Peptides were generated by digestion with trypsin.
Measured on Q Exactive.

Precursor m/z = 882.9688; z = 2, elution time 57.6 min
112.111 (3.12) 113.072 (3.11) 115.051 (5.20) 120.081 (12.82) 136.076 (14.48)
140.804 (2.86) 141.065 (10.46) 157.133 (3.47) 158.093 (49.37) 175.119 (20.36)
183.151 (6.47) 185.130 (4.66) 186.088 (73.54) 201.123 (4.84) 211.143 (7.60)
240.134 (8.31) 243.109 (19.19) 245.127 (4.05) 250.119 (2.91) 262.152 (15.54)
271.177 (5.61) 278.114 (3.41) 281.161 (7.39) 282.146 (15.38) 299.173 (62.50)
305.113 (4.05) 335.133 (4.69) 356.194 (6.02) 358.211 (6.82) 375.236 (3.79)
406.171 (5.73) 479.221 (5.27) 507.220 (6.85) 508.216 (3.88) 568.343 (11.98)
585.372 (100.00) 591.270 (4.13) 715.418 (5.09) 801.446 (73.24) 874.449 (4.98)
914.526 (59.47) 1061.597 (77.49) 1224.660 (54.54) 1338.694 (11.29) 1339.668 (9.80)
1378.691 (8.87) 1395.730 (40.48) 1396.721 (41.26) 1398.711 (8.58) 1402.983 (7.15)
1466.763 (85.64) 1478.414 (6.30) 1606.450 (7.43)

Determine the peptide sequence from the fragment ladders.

Neutral precursor mass: 1763.923 Da, from m/z 882.9688 at charge 2+.

The y series goes from the C-terminus, and its starting value is water plus a proton (19.018):
y1 175.119: +156.101 = R
y2 262.152: +87.033 = S
y3 375.236: +113.084 = L/I
y5 585.372: +210.136 = possibly L/I + P
y7 801.446: +216.074 = possibly D + T, or E + S
y8 914.526: +113.080 = L/I
y9 1061.597: +147.071 = F
y10 1224.660: +163.063 = Y
y11 1338.694: +114.034 = N
y12 1395.730: +57.036 = G
y13 1466.763: +71.033 = A
Beyond the last y ion, up to the whole peptide (MH+): 298.17 = a gap (residues unknown)

The b ladder begins at 1.007 (a proton) and is read from the N-terminus:
b2 186.088: +185.081 = possibly A + N, or G + Q
b3 299.173: +113.085 = L/I

Partial sequence: [185.081 Da]LAGNYFL[216.074 Da][210.136 Da]LSR. Read L as L or I.

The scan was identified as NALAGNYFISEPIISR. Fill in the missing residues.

185.081 = NA (calculated 185.080)
216.074 = SE (calculated 216.075)
210.136 = PI (calculated 210.137)
Calculated mass 1763.921 Da; observed 1763.923 Da.

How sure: 99%
Interpreted peaks: y1 = 175.119, y2 = 262.152, y3 = 375.236, y5 = 585.372, y7 = 801.446, y8 = 914.526, y9 = 1061.597, y10 = 1224.660, y11 = 1338.694, y12 = 1395.730, y13 = 1466.763, b2 = 186.088, b3 = 299.173, y2-NH3 = 245.127, y3-NH3 = 358.211, y5-NH3 = 568.343, y12-NH3 = 1378.691, b3-H2O = 281.161, b3-NH3 = 282.146, a2 = 158.093, a3 = 271.177, parent-NH3(2+) = 874.449, int(AL-CO) = 157.133, int(PI-CO) = 183.151, int(AL) = 185.130, int(IS) = 201.123, int(PI) = 211.143, int(AGN) = 243.109, int(NY-CO) = 250.119, int(NY) = 278.114, int(GNY) = 335.133, int(LAGN) = 356.194, int(AGNY) = 406.171, F immonium = 120.081, Y immonium = 136.076